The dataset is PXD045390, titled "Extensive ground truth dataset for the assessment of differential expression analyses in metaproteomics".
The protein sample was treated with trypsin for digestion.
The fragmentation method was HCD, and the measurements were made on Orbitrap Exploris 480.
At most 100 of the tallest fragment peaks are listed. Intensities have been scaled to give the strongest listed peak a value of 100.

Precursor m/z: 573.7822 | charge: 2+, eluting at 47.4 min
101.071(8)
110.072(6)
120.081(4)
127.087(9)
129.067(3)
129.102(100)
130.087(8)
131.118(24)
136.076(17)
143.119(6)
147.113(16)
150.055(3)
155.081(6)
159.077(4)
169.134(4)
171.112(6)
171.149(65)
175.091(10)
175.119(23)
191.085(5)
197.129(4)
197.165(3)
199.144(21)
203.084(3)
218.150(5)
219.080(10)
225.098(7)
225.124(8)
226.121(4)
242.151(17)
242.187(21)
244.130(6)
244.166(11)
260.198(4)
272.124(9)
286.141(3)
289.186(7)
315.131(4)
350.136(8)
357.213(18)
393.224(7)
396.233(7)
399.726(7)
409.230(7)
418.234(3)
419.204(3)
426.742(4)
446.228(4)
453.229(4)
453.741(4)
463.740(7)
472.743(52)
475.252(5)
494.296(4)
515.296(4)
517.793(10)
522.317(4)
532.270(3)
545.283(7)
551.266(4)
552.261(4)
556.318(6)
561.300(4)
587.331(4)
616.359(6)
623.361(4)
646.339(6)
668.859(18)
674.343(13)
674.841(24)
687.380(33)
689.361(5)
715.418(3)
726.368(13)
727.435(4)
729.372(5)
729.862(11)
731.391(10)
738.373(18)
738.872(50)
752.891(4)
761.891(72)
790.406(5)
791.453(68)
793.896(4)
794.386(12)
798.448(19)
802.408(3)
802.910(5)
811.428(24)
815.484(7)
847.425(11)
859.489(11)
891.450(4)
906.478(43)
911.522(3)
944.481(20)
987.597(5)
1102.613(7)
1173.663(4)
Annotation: y9(2+) 472.743, y1 175.119, y9 944.481, y8 847.425, a2 175.091, imm(Q) 101.071, y9-H2O(2+) 463.740, y7 790.406, y6 689.361, y5 561.300, b2 203.084
Ranked matches:
- AMPGTQSGLER: 0.90
Mods: none
Elemental formula: C46H79N15O17S
Calculated monoisotopic mass: 1145.5499 Da
Mass error: -0.1 ppm
Neutral mass: 1145.550 Da
Likely co-fragmented peptide: VVADYADKKDVVEAAK, charge 3, m/z 574.31; its peaks: y1 147.113, b2 199.144, y2 218.150, y3 289.186, y7 731.391, y8 859.489, y10 1102.613